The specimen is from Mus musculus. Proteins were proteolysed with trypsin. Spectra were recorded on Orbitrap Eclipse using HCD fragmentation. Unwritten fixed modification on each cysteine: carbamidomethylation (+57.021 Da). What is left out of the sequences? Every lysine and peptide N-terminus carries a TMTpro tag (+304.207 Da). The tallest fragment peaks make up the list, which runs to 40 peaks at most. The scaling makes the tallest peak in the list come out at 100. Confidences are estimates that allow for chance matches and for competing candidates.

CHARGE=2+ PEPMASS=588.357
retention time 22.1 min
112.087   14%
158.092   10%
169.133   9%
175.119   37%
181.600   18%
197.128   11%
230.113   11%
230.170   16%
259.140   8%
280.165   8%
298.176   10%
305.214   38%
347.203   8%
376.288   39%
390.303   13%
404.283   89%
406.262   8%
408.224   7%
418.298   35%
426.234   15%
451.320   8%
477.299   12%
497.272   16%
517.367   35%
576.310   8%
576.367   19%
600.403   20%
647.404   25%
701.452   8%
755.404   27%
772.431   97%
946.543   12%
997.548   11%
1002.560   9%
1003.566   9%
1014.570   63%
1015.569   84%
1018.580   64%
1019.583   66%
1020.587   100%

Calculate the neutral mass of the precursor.
Neutral mass = 2 × (m/z − 1.00728) = 1174.699 Da.

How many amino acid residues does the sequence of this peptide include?
Residue count: 8.

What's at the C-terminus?
Residue: arginine (R).

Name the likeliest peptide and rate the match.
VPVTQATR (almost certain, 98%)

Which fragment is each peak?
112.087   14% imm(R-NH3)
158.092   10% y1-NH3
169.133   9% ?
175.119   37% y1
181.600   18% ?
197.128   11% ?
230.113   11% ?
230.170   16% ?
259.140   8% y2-NH3
280.165   8% int PVT-H2O
298.176   10% int PVT
305.214   38% cleaved tag
347.203   8% y3
376.288   39% a1
390.303   13% ?
404.283   89% b1
406.262   8% ?
408.224   7% ?
418.298   35% ?
426.234   15% int PVTQ
451.320   8% ?
477.299   12% ?
497.272   16% int PVTQA
517.367   35% ?
576.310   8% y5
576.367   19% ?
600.403   20% b3
647.404   25% ?
701.452   8% b4
755.404   27% y7-NH3
772.431   97% y7
946.543   12% ?
997.548   11% ?
1002.560   9% ?
1003.566   9% ?
1014.570   63% ?
1015.569   84% ?
1018.580   64% ?
1019.583   66% ?
1020.587   100% ?

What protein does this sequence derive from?
Protein transport protein Sec23A (Sec23a, Q01405), residues 209 to 216.

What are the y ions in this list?
y1, y3, y5 and y7.